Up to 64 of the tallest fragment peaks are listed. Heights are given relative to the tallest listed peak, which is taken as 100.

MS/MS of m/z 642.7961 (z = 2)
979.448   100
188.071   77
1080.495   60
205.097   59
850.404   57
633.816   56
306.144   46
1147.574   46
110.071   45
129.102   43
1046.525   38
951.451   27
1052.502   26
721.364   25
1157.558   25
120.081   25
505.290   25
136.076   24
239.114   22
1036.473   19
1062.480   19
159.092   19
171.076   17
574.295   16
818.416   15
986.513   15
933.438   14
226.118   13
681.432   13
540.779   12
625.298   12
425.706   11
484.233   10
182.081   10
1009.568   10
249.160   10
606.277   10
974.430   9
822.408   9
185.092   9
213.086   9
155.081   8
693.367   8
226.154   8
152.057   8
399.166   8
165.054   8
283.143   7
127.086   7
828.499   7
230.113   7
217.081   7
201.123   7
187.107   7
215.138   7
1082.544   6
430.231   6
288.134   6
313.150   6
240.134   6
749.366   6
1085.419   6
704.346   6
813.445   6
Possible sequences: {"TSRTQFEETW": "99%"}
Modified residues: none; Calculated mass: 1283.5782 Da; Backbone bonds with an ion: 5 of 9; Source protein: Huntingtin (HTT, P42858); Location: 2459-2468; Organism: Homo sapiens
Fragment matches:
979.448   100 (b8)
188.071   77 (unassigned)
1080.495   60 (b9)
205.097   59 (y1)
850.404   57 (b7)
633.816   56 (unassigned)
306.144   46 (y2)
1147.574   46 (unassigned)
110.071   45 (unassigned)
129.102   43 (unassigned)
1046.525   38 (unassigned)
951.451   27 (a8)
1052.502   26 (a9)
721.364   25 (b6)
1157.558   25 (unassigned)
120.081   25 (imm(F))
505.290   25 (unassigned)
136.076   24 (unassigned)
239.114   22 (unassigned)
1036.473   19 (unassigned)
1062.480   19 (b9-18)
159.092   19 (imm(W))
171.076   17 (b2-18)
574.295   16 (b5)
818.416   15 (unassigned)
986.513   15 (unassigned)
933.438   14 (unassigned)
226.118   13 (unassigned)
681.432   13 (unassigned)
540.779   12 (unassigned)
625.298   12 (unassigned)
425.706   11 (b7(2+))
484.233   10 (unassigned)
182.081   10 (unassigned)
1009.568   10 (unassigned)
249.160   10 (unassigned)
606.277   10 (unassigned)
974.430   9 (unassigned)
822.408   9 (a7)
185.092   9 (unassigned)
213.086   9 (unassigned)
155.081   8 (unassigned)
693.367   8 (a6)
226.154   8 (unassigned)
152.057   8 (unassigned)
399.166   8 (unassigned)
165.054   8 (unassigned)
283.143   7 (unassigned)
127.086   7 (unassigned)
828.499   7 (unassigned)
230.113   7 (unassigned)
217.081   7 (unassigned)
201.123   7 (unassigned)
187.107   7 (unassigned)
215.138   7 (unassigned)
1082.544   6 (unassigned)
430.231   6 (unassigned)
288.134   6 (y2-18)
313.150   6 (unassigned)
240.134   6 (unassigned)
749.366   6 (unassigned)
1085.419   6 (unassigned)
704.346   6 (unassigned)
813.445   6 (unassigned)

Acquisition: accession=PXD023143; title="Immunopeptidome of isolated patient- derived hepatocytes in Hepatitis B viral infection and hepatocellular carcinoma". This sample is of Homo sapiens origin. The sample: extract: HLA-I bound peptides (immunoprecipitation). No protease step here; the peptides were measured undigested. MS instrument: Orbitrap Fusion Lumos | fragmentation: HCD.